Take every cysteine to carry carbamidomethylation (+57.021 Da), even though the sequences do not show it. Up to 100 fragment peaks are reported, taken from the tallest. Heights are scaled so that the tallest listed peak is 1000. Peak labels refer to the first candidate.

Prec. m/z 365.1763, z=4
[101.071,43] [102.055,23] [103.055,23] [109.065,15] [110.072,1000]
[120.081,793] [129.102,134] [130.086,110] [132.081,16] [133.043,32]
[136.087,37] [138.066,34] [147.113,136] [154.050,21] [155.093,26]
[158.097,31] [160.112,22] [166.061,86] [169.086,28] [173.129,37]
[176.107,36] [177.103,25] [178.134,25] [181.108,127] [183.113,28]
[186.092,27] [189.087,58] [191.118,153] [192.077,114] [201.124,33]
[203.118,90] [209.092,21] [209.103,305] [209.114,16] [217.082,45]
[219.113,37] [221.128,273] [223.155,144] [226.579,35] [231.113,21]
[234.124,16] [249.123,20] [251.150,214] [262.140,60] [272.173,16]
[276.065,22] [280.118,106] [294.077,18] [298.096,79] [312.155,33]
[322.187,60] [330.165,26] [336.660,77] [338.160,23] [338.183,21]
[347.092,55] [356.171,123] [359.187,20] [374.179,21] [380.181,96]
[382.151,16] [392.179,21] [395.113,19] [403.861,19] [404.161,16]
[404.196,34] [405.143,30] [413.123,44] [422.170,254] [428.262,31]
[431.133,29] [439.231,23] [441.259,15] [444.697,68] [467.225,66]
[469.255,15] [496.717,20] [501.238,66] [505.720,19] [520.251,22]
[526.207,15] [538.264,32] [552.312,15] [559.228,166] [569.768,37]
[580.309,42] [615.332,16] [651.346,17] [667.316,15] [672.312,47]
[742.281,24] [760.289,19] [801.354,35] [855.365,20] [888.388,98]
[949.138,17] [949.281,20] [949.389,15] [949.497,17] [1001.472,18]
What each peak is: {"y1 +K": 147.113, "y2 +D": 262.140, "y3 +C": 422.170, "y4 +H": 559.228, "y4²⁺": 280.118, "y5 +L": 672.312, "y5²⁺": 336.660, "y6 +E": 801.354, "y7 +S": 888.388, "y7²⁺": 444.697, "y8 +L": 1001.472, "y8²⁺": 501.238, "y9²⁺ +H": 569.768, "y9³⁺": 380.181, "y10³⁺ +A": 403.861, "b2 +TF": 249.123, "y1-H2O": 129.102, "y1-NH3": 130.086, "y3-H2O": 404.161, "y3-NH3": 405.143, "y6-H2O²⁺": 392.179, "b2-H2O": 231.113, "a2": 221.128, "int. LS-CO": 173.129, "int. AH-CO": 181.108, "int. LS-H2O": 183.113, "int. SE-CO": 189.087, "int. FA-CO": 191.118, "int. LS": 201.124, "int. AH": 209.103, "int. SE": 217.082, "int. FA": 219.113, "int. HL-CO": 223.155, "int. HL": 251.150, "int. CD": 276.065, "int. HC": 298.096, "int. LSE-H2O": 312.155, "int. AHL": 322.187, "int. LSE": 330.165, "int. HLS": 338.183, "int. FAH": 356.171, "int. HCD": 413.123, "int. HLSE": 467.225, "int. FAHL": 469.255, "int. LHCD": 526.207, "E immonium": 102.055, "H immonium": 110.072, "F immonium": 120.081, "C(cam) immonium": 133.043}
Proposed sequence: TFAHLSELHCDK
Confidence: near certain, 99%
Mods: only the fixed ones | Molecular formula: C63H96N18O20S | Monoisotopic mass: 1456.6769 Da | Mass error: -0.6 ppm | Backbone bonds with an ion: 10 of 11 | Cleavage: one end was not made by the enzyme | Stretches of unproven order: T1-F2

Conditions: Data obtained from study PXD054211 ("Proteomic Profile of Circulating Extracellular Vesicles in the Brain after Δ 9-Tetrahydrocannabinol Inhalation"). Organism: Rattus norvegicus. Sample conditions: strain: Wistar; material: cerebrospinal fluid extracellular vesicles; extract: size-exclusion EV isolation, RIPA lysis, tryptic digest. Protease used: trypsin. The instrument in this experiment was Q Exactive HF-X.